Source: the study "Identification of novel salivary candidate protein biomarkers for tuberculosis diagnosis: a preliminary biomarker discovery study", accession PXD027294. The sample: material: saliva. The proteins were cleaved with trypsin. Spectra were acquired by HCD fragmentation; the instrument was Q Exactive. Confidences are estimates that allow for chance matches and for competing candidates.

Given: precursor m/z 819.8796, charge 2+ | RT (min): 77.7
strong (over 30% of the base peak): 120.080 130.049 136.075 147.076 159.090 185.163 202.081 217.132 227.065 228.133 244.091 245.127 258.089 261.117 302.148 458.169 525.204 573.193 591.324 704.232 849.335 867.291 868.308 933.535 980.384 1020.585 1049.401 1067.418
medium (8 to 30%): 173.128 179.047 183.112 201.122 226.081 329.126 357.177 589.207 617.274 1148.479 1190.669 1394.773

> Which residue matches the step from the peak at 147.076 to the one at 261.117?
Observed 114.041, residue mass 114.043, matched to asparagine (N).

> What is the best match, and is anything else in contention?
1) MPC[Carbamidomethyl]AEDYLSVVLNQ (99%)

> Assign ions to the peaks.
130.049 is y1-NH3; 136.075 is imm Y; 147.076 is y1; 244.091 is y2-NH3; 261.117 is y2; 329.126 is int. PC[Carbamidomethyl]A; 357.177 is y3-NH3; 458.169 is int. PC[Carbamidomethyl]AE; 573.193 is int. PC[Carbamidomethyl]AED; 589.207 is b5; 704.232 is b6; 867.291 is b7; 980.384 is b8; 1049.401 is b9-H2O; 1067.418 is b9; 1148.479 is b10-H2O

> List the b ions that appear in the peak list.
b5, b6, b7, b8 and b9.

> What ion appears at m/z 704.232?
The peak at m/z 704.232 is the ion b6, which here means the first 6 residues (MPCAED), charge 1+.

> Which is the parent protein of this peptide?
Albumin (ALB, P02768), residues 470 to 483.

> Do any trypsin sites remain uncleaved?
None were missed.